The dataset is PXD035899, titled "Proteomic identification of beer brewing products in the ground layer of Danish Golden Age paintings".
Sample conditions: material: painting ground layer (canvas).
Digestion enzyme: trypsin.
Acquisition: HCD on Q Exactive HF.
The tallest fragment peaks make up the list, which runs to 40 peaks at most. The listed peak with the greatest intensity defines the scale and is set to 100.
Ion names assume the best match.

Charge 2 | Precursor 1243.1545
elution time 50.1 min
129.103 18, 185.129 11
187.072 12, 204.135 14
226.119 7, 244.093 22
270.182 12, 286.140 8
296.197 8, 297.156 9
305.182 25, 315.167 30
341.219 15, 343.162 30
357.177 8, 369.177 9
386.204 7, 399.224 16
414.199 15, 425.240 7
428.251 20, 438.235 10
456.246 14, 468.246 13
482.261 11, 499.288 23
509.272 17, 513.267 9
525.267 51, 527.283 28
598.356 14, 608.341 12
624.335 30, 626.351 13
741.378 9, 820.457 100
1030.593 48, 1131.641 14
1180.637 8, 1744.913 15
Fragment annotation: 820.457 [y8] | 525.267 [y5] | 1030.593 [y10] | 343.162 [b4] | 315.167 [a4] | 624.335 [y6] | 527.283 [b6] | 305.182 [y3] | 499.288 [a6] | 244.093 [b3] | 428.251 [a5] | 129.103 [y1-18] | 509.272 [b6-18] | 399.224 [EGVL internal] | 1744.913 [y17] | 341.219 [GVLA internal] | 1131.641 [y11] | 204.135 [y2] | 456.246 [b5] | 598.356 [a7] | 626.351 [b7] | 468.246 [y4] | 187.072 [b2] | 270.182 [GVL internal] | 608.341 [b7-18] | 185.129 [LA internal] | 438.235 [b5-18] | 741.378 [b8] | 286.140 [EGV internal] | 296.197 [PVV internal]
Rank 1: GEGVLAVDPTETNATPIPVVGYTGK, probability 99%
Mods: none
Monoisotopic mass: 2484.2748 Da
Intensity explained: 88%
Cleavages seen: 15 of 24
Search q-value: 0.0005
Protein match: Secreted protein CSS1 (CSS1, P40442)
Location: 508-532